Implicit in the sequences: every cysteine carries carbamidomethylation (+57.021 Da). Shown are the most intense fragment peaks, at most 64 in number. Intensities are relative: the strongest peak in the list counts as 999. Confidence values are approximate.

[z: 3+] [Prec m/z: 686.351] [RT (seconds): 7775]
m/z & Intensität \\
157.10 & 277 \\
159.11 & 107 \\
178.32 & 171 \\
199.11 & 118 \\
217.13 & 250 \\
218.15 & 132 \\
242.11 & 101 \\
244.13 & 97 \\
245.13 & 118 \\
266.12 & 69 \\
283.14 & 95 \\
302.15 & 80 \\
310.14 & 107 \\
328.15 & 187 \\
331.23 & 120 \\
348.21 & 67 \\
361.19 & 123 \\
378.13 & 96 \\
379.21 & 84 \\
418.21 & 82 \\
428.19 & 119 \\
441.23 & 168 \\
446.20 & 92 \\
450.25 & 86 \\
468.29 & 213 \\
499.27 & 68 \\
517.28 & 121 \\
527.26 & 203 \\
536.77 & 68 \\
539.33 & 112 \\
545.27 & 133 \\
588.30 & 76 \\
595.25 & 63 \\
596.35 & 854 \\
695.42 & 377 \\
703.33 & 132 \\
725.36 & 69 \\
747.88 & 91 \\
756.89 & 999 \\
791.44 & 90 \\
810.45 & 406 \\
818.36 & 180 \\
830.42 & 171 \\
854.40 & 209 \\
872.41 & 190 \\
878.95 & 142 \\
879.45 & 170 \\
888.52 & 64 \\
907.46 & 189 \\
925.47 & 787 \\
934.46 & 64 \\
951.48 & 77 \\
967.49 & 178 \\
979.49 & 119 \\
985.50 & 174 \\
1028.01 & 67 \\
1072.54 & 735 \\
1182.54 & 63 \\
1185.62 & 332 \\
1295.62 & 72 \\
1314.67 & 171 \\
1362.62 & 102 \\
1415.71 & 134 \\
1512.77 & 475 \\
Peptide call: VGSGPFPTELFDDVGAHLAK
Probability: 99%
Next best: none found
Mods: none
Formula: C94H141N23O29
Theoretical neutral mass: 2056.0266 Da
Backbone bonds with an ion: 18 of 19
Precursor neutral mass: 2056.031 Da
Order not shown by the fragments: A19-K20
Fragment ions: 218.15 (y2+), 331.23 (y3+), 468.29 (y4+), 539.33 (y5+), 596.35 (y6+), 695.42 (y7+), 348.21 (y7++), 810.45 (y8+), 925.47 (y9+), 1072.54 (y10+), 536.77 (y10++), 1185.62 (y11+), 1314.67 (y12+), 1415.71 (y13+), 1512.77 (y14+), 756.89 (y14++), 830.42 (y15++), 878.95 (y16++), 907.46 (y17++), 979.49 (y19++), 157.10 (b2+), 244.13 (b3+), 545.27 (b6+), 872.41 (b9+), 985.50 (b10+), 1362.62 (b13+), 747.88 (y14-H2O++), 283.14 (b4-H2O+), 527.26 (b6-H2O+), 725.36 (b8-H2O+), 854.40 (b9-H2O+), 967.49 (b10-H2O+), 517.28 (a6+), 199.11 (int. PT), 217.13 (int. PF-CO), 242.11 (int. SGP), 245.13 (int. PF), 266.12 (int. GAH), 302.15 (int. GPF), 310.14 (int. PTE-H2O), 328.15 (int. PTE), 378.13 (int. FDD), 379.21 (int. GAHL), 441.23 (int. PTEL), 588.30 (int. PTELF), 703.33 (int. PTELFD), 879.45 (y16++ iso1)

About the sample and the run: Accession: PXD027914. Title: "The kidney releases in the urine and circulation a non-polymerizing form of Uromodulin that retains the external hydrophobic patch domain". Conditions of this sample: organism: Homo sapiens; method: Orbitrap Fusion Lumos, trypsin digest, EThcD. Protease for the digest: trypsin. Fragmentation technique: HCD.